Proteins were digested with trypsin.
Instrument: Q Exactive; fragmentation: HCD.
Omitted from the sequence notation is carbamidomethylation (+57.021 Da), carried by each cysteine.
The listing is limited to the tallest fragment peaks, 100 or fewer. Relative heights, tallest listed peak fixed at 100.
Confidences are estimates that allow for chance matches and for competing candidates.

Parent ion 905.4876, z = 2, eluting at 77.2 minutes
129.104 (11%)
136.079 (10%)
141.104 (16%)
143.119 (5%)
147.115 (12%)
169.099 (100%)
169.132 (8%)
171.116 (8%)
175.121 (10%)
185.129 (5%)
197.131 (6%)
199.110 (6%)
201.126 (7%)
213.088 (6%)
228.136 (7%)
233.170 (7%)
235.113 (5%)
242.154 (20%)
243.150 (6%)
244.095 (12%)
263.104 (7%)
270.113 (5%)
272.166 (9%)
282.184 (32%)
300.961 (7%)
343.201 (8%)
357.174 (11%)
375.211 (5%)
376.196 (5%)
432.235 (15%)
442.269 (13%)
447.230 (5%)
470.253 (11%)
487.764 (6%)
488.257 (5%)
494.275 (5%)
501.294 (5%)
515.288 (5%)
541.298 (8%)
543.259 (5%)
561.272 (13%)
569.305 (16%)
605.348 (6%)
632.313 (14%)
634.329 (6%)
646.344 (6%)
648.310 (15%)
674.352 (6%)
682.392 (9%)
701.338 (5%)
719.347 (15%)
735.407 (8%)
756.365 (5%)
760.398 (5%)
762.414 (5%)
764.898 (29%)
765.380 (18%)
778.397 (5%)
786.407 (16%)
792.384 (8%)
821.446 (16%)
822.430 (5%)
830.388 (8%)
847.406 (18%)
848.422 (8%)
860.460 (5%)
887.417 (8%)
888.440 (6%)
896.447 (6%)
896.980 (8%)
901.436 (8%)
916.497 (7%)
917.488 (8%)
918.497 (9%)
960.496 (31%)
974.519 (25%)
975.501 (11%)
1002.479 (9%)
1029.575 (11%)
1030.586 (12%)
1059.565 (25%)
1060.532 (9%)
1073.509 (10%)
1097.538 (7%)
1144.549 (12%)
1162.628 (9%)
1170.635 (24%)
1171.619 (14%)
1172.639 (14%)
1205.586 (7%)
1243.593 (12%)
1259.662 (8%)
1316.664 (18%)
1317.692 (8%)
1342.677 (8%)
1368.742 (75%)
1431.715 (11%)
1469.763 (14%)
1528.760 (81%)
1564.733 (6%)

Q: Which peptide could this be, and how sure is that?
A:
#1 PALPDGSLVIQASEGPMK, very high

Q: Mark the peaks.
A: y1 147.115 | y3 375.211 | y4 432.235 | y5 561.272 | y6 648.310 | y7 719.347 | y8 847.406 | y9 960.496 | y10 1059.565 | y11 1172.639 | y12 1259.662 | y14 1431.715 | y15 1528.760 | y15++ 764.898 | y16++ 821.446 | b2 169.099 | b3 282.184 | b5 494.275 | y1-H2O 129.104 | y5-H2O 543.259 | y7-H2O 701.338 | y8-NH3 830.388 | y15-NH3++ 756.365 | a2 141.104 | p-NH3++ 896.980 | int(AL) 185.129 | int(SL) 201.126 | int(PD) 213.088 | int(IQ) 242.154 | int(PDG) 270.113

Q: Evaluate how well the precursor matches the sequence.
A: The calculated m/z comes out at 905.4744, for an error of +14.6 ppm.

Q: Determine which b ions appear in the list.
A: b2, b3 and b5.